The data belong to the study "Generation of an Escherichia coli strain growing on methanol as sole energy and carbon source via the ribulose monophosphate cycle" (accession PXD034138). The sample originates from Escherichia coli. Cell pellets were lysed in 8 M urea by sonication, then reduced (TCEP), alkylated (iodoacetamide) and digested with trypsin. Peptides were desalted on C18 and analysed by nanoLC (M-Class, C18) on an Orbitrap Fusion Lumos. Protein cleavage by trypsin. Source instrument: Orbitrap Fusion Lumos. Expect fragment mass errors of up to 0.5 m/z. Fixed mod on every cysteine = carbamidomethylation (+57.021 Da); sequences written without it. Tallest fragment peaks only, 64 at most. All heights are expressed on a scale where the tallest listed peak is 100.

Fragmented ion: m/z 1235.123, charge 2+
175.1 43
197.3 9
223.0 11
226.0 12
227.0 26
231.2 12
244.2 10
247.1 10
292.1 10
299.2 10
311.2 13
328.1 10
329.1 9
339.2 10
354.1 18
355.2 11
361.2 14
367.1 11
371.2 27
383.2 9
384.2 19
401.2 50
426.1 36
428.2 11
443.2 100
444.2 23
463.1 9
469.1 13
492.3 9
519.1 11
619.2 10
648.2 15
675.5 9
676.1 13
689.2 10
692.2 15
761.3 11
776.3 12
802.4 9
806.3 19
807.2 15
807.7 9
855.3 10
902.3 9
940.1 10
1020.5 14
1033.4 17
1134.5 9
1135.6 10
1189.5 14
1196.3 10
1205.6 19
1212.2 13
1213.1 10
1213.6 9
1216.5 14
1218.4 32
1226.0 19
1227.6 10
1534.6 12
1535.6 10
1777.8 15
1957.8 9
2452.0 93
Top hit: RGNDYSILNTVSENLTYKPER
How sure: confident, 99%
Other candidates: none close
Share of listed intensity explained: 45%
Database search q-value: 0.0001
Fragment ions:
443.2	b4
401.2	y3
175.1	y1
426.1	b4-17
444.2	b4+i
1205.6	a11
384.2	y3-17
806.3	b7
1226.0	prec-18(2+)
1033.4	b9
1777.8	b16
692.2	y5
1020.5	y8
1216.5	b11-17
311.2	b3-17
676.1	b6-17
776.3	y6-17 or y13(2+)
619.2	y10(2+)
328.1	b3
1134.5	b10
383.2	y3-18
902.3	b8-17